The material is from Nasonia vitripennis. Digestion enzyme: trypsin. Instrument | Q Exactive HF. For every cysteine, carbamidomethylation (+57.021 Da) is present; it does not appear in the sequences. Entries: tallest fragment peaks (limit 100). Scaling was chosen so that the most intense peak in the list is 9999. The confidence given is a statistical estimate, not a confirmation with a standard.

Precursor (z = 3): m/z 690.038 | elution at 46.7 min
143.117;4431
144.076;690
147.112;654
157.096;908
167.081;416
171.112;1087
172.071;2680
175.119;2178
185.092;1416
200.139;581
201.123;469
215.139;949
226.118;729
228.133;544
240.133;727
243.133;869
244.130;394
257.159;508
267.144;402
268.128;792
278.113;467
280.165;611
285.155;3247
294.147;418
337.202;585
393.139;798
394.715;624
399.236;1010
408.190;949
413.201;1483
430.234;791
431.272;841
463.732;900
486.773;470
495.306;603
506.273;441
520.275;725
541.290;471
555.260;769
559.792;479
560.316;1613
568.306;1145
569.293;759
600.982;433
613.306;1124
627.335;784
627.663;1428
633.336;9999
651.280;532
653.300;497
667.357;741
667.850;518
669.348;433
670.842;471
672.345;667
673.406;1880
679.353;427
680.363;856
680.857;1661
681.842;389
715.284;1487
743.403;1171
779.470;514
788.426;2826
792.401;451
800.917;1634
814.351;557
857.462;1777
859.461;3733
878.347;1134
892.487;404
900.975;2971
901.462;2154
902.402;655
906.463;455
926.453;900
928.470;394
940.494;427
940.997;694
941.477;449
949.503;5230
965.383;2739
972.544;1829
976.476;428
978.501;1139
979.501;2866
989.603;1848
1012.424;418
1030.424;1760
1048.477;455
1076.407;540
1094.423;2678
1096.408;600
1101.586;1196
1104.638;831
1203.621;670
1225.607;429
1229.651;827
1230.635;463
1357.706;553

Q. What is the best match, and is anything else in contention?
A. GIPSIDKQQELADIEQKR (prob. 99%)

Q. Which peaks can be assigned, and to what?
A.
175.119	y1
431.272	y3
560.316	y4
337.202	y5 2+
788.426	y6
394.715	y6 2+
859.461	y7
430.234	y7 2+
972.544	y8
486.773	y8 2+
1101.586	y9
1229.651	y10
1357.706	y11
679.353	y11 2+
743.403	y12 2+
800.917	y13 2+
857.462	y14 2+
900.975	y15 2+
600.982	y15 3+
949.503	y16 2+
633.336	y16 3+
171.112	b2
670.842	y11-NH3 2+
792.401	y13-NH3 2+
940.494	y16-H2O 2+
143.117	a2
413.201	int PSID
940.997	y16-H2O 2+ 13C
Probably mixed in: NGLESYCFNM[Oxidation]K/2 at m/z 689.79, with y1 147.112, b2 172.071, b3 285.155, y2 294.147, y3 408.190, y4 555.260, y5 715.284, y6 878.347, y7 965.383, y8 1094.423